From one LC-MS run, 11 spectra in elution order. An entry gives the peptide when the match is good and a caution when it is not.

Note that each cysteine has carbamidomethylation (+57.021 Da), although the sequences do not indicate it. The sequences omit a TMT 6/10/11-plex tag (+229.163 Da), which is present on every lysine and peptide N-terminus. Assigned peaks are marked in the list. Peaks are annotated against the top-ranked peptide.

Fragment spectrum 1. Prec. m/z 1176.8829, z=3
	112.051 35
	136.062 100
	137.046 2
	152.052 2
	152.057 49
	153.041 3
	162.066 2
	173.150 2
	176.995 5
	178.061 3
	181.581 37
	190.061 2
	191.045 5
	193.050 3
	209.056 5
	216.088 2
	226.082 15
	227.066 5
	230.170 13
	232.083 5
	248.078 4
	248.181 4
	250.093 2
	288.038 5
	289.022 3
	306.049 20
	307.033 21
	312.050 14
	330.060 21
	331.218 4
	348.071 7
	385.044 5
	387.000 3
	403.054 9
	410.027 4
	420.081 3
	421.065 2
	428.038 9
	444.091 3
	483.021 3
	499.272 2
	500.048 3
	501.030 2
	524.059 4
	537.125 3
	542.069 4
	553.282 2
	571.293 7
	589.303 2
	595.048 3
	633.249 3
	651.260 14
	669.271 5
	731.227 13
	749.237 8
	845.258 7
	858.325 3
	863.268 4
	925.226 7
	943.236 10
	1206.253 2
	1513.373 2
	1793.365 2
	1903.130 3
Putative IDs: none found
Measured neutral mass: 3527.627 Da

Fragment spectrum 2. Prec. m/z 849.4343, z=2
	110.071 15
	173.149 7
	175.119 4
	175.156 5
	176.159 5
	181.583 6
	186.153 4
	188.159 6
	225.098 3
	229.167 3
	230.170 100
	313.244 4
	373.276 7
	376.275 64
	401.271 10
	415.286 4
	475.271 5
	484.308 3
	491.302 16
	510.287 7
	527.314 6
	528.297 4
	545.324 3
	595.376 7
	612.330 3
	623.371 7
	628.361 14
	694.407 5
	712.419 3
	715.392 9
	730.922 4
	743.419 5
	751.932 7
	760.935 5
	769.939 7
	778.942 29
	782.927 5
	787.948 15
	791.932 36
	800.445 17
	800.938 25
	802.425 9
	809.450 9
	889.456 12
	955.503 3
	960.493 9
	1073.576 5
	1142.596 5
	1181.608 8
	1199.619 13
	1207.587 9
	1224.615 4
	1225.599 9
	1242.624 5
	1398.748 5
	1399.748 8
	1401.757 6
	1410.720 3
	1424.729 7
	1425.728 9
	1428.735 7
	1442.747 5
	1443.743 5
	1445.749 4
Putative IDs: unidentified
Measured neutral mass: 1696.854 Da

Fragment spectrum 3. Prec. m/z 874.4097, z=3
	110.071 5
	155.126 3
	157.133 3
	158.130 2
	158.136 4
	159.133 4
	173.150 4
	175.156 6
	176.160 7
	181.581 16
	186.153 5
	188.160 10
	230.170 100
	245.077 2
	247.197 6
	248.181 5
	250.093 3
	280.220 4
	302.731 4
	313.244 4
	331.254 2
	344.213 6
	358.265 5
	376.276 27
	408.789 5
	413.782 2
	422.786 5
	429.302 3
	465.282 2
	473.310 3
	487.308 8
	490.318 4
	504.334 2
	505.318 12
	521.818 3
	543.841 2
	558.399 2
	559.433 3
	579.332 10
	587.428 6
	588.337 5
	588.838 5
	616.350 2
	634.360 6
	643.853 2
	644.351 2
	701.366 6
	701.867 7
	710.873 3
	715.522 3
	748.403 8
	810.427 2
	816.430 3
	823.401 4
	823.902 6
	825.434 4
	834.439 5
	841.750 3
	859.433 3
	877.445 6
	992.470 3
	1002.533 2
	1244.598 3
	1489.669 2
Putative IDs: unknown
Measured neutral mass: 2620.207 Da

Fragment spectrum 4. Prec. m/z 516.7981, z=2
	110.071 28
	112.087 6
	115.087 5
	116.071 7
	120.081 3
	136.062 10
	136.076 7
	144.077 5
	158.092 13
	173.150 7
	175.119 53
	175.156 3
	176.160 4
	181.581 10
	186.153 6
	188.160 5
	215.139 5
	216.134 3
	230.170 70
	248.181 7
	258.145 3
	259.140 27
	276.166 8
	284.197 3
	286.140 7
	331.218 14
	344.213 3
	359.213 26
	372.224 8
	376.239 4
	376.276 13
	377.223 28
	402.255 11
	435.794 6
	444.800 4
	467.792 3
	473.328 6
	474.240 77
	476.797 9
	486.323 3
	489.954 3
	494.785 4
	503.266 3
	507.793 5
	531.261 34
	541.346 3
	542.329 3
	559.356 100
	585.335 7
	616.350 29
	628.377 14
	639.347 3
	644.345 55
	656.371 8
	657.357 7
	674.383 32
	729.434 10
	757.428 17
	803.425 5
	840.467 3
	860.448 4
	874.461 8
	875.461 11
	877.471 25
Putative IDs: not identified
Measured neutral mass: 1031.582 Da

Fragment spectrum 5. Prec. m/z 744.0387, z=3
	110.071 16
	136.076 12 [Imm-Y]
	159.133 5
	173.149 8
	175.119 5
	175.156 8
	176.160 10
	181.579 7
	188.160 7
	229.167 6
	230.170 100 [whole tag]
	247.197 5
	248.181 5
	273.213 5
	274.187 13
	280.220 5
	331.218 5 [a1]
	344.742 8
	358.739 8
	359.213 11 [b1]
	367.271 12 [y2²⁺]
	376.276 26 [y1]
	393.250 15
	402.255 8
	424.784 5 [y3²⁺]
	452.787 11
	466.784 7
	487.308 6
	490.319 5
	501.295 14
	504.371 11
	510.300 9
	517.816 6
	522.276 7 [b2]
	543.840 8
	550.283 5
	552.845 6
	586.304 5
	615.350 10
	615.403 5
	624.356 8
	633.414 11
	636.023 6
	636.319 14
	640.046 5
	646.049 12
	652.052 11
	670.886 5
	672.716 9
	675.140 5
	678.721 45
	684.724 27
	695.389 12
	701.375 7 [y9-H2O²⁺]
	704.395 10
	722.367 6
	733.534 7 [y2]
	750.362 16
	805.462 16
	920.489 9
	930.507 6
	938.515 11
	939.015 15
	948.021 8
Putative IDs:
- EYECNNGDNGDKK (confidence 0.55)
Measured neutral mass: 2229.094 Da

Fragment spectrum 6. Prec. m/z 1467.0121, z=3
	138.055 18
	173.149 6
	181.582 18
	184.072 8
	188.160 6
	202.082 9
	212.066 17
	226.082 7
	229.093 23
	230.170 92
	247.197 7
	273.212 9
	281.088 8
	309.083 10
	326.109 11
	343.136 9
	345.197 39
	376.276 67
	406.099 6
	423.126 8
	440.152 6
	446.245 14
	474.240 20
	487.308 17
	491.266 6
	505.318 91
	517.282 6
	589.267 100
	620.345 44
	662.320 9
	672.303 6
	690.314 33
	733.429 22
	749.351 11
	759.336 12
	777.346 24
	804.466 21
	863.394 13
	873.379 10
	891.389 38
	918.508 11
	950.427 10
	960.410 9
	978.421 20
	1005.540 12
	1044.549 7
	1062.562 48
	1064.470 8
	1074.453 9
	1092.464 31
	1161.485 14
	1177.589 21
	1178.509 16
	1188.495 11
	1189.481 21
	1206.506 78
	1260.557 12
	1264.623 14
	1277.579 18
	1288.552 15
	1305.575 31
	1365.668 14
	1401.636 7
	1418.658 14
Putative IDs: no peptide assigned
Measured neutral mass: 4398.014 Da

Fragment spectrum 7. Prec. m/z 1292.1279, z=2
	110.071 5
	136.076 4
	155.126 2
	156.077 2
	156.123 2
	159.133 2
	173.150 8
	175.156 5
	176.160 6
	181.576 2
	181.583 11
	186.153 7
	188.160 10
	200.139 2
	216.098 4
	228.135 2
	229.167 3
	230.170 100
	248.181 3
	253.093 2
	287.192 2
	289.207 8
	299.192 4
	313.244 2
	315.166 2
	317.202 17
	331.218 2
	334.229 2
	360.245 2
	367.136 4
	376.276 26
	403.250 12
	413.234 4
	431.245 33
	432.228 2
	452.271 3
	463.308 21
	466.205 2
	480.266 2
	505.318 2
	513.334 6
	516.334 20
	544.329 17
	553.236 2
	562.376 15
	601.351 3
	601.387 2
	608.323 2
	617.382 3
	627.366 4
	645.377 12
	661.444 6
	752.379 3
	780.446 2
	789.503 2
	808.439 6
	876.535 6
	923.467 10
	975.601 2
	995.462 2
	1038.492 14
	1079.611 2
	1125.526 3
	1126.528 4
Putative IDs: unidentified
Measured neutral mass: 2582.241 Da

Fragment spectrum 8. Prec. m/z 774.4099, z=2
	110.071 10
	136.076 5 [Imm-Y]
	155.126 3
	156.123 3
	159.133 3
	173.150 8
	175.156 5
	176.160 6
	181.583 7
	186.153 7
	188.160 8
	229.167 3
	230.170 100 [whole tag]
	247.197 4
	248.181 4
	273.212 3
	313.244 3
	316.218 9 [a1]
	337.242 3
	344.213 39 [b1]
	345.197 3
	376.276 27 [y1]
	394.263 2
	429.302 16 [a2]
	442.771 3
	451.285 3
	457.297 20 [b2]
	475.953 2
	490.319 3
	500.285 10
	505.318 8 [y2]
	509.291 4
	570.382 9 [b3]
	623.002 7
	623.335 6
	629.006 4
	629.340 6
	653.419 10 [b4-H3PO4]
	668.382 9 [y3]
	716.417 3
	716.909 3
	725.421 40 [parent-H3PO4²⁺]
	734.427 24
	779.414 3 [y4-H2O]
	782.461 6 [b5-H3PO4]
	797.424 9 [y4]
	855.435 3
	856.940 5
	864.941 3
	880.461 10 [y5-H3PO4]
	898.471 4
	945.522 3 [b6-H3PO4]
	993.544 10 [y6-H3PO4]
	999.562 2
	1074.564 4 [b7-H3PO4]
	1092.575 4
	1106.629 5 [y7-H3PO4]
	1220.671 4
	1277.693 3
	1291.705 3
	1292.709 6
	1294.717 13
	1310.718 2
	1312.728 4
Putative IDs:
- NILT(+79.97)EYEK (confidence 0.55)
Measured neutral mass: 1546.805 Da

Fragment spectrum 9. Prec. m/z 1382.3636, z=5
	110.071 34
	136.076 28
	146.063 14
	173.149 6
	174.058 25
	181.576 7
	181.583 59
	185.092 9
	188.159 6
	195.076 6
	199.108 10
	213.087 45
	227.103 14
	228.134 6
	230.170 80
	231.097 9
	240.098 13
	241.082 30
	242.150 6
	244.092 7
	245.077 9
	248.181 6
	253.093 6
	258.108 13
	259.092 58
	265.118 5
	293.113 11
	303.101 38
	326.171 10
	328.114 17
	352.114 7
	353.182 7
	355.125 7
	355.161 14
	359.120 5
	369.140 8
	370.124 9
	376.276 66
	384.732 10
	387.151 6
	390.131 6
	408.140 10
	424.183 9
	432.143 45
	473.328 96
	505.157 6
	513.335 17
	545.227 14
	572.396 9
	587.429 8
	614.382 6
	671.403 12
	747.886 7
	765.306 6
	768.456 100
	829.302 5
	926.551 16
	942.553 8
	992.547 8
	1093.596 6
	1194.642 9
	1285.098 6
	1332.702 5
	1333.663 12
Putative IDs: no confident match
Measured neutral mass: 6906.782 Da

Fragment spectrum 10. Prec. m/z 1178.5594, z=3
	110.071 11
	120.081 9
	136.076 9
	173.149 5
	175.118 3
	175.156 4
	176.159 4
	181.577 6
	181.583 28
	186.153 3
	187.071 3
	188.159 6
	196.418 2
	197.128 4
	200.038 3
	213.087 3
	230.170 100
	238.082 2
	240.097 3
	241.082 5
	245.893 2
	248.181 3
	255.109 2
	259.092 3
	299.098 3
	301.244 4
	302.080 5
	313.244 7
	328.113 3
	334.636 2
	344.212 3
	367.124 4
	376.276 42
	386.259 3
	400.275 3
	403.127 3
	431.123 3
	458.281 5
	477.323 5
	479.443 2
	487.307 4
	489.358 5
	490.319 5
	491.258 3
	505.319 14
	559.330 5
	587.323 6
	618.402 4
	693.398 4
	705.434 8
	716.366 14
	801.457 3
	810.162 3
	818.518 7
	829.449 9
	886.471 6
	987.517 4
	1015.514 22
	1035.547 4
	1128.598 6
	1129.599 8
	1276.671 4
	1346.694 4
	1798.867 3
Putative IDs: not identified
Measured neutral mass: 3532.656 Da

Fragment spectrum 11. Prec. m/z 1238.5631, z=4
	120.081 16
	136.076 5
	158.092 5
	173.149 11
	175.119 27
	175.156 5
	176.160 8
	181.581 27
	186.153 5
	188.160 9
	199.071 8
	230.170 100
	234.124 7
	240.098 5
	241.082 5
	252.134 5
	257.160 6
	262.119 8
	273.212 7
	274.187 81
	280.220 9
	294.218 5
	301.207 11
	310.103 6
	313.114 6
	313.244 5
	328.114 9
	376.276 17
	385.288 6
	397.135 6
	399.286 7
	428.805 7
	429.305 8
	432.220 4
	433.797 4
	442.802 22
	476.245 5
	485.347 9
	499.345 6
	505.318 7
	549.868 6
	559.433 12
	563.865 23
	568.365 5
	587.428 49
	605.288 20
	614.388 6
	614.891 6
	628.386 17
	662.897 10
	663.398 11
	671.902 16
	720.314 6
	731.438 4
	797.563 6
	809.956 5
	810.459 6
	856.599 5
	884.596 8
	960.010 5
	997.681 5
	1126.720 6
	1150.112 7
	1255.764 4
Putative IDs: unidentified
Measured neutral mass: 4950.223 Da

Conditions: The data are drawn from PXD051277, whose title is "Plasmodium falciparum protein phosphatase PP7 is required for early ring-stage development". Sample organism: Plasmodium falciparum 3D7. Recorded for this sample: strain: 3D7 DiCre PP7-HA:loxP; material: schizonts (saponin-lysed parasite pellet); medium: RPMI 1640 with Albumax II in human erythrocytes; extract: SMOAC phosphopeptide enrichment, basic reversed-phase fractionation; tmt channels: vehicle (DMSO) vs rapamycin-induced PP7 disruption, 5 each; fraction: fraction 4. Proteolysis was carried out with trypsin. Instrument: Orbitrap Eclipse; fragmentation: HCD.